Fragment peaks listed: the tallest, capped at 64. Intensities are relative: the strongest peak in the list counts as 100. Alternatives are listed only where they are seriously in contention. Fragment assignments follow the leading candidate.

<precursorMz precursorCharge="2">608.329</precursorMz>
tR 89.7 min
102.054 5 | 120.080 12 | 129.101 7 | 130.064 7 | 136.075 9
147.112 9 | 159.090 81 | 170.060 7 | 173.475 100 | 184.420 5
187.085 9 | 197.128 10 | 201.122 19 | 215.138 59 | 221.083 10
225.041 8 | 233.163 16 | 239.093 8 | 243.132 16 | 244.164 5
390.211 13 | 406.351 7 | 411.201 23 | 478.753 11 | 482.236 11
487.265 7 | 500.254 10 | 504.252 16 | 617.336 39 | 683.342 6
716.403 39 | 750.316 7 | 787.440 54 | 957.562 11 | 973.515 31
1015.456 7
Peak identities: y1 +K (147.11), y3 +GW (390.21), y4 +N (504.25), y5 +L (617.34), y6 +V (716.40), y7 +A (787.44), y8 +W (973.52), y8++ (487.27), b2 +EL (243.13), y1-H2O (129.10), y8-NH3++ (478.75), b3-H2O (411.20), b4-H2O (482.24), a1 (102.05), a2 (215.14), W immonium (159.09)
Assignment: ELWAVLNGWK
Match confidence: 99%
PTMs: none; Matched intensity: 61%; Cleavages seen: 7 of 9; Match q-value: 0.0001; Neutral mass: 1214.643 Da; Order not shown by the fragments: E1-L2, G8-W9

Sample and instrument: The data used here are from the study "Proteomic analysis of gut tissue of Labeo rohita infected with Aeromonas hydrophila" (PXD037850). The biological source of the sample is Labeo rohita. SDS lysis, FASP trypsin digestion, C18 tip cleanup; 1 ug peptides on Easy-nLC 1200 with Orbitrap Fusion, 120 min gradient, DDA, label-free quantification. Conditions of this sample: material: intestine tissue; treatment: vehicle (PBS injection); time: 48 hours post infection. The protease used was trypsin. The instrument in this experiment was Orbitrap Fusion; ions were fragmented by HCD.